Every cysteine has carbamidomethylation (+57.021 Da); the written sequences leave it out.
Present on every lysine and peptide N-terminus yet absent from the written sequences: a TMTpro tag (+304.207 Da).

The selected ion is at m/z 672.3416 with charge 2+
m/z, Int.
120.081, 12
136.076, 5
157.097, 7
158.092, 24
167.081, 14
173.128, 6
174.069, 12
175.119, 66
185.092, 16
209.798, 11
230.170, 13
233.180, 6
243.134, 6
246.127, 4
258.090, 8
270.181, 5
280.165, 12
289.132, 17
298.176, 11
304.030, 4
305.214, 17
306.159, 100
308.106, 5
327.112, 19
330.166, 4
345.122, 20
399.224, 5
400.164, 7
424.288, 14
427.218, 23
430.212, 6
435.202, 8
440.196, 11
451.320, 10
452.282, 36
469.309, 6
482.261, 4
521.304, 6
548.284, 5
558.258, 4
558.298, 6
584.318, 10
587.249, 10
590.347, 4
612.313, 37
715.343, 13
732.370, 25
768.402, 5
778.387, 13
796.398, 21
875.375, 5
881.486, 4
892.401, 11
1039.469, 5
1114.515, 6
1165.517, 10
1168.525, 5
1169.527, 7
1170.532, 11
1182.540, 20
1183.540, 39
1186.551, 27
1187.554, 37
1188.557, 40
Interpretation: FCPSIEMR (prob. 0.99)
Modifications: only the fixed ones | Molecular formula: C52[13C]7H95N13[15N]2O16S2 | Monoisotopic mass: 1342.6698 Da | Precursor error: -0.9 ppm | Share of listed intensity explained: 62% | Bond coverage: 6 of 7 | Species: Rattus norvegicus | Observed mass: 1342.669 Da | Order not fixed by the main ion series: P3-S4
Fragment matches: {"175.119": "y1", "306.159": "y2", "435.202": "y3", "548.284": "y4", "732.370": "y6", "892.401": "y7", "452.282": "b1", "612.313": "b2", "796.398": "b4", "158.092": "y1-NH3", "289.132": "y2-NH3", "715.343": "y6-NH3", "875.375": "y7-NH3", "778.387": "b4-H2O", "424.288": "a1", "584.318": "a2", "768.402": "a4", "157.097": "internal-PS-CO", "167.081": "internal-PS-H2O", "185.092": "internal-PS", "243.134": "internal-IE", "258.090": "internal-CP", "280.165": "internal-PSI-H2O", "298.176": "internal-PSI", "327.112": "internal-CPS-H2O", "330.166": "internal-SIE", "345.122": "internal-CPS", "427.218": "internal-PSIE", "558.258": "internal-PSIEM", "120.081": "immonium F", "305.214": "whole tag"}

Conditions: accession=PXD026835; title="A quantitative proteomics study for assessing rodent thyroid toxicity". The material is from Rattus norvegicus. Tissue lysed in RIPA buffer with inhibitors; SP3 digestion with trypsin; TMTpro 16-plex labelling; two fractions; nano-LC (UltiMate 3000, NanoMate ESI) on Q Exactive HF, top-15 data-dependent acquisition. Sample details: strain: Wistar (RjHan:WI), male; material: liver; fraction: 2. Enzyme: trypsin. The measurements used Q Exactive HF as the mass spectrometer and HCD for fragmentation.